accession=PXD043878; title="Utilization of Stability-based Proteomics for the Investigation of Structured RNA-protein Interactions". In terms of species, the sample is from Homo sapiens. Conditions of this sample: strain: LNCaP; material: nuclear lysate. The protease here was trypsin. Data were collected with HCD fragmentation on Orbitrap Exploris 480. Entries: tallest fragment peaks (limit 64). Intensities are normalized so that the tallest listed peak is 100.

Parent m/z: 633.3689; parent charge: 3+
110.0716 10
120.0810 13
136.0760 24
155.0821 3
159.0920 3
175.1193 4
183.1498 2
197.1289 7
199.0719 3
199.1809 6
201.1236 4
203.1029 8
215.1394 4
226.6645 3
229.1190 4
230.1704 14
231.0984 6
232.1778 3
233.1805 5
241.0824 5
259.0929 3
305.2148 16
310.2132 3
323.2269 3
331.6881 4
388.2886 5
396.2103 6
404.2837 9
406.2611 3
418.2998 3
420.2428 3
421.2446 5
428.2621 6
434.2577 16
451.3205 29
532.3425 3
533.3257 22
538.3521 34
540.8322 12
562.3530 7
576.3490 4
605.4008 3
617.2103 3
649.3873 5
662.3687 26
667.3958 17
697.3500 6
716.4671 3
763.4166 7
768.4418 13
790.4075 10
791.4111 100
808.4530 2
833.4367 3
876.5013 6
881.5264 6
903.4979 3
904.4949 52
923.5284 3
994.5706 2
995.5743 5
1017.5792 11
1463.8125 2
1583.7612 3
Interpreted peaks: y1 (451.32), y2 (538.35), y3 (667.40), y4 (768.44), y5 (881.53), b1 (434.26), b2 (533.33), b3 (662.37), b4 (791.41), b5 (904.49), b6 (1017.58), y3-H2O (649.39), a1 (406.26), a4 (763.42), a5 (876.50), internal LT-H2O (197.13), internal VE-CO (201.12), internal TE-CO (203.10), internal LT (215.14), internal VE (229.12), internal TE (231.10), internal EE-H2O (241.08), internal EE (259.09), whole tag (305.21)
Matches:
* [+304.2071]-EVEELILTESK[+304.2071] (very high)
Mods: a TMTpro tag on the N-terminus and a TMTpro tag on K11 | Calculated mass: 1897.0905 Da | Precursor error: -3.0 ppm | Bonds covered: 10 of 10 | Species: Homo sapiens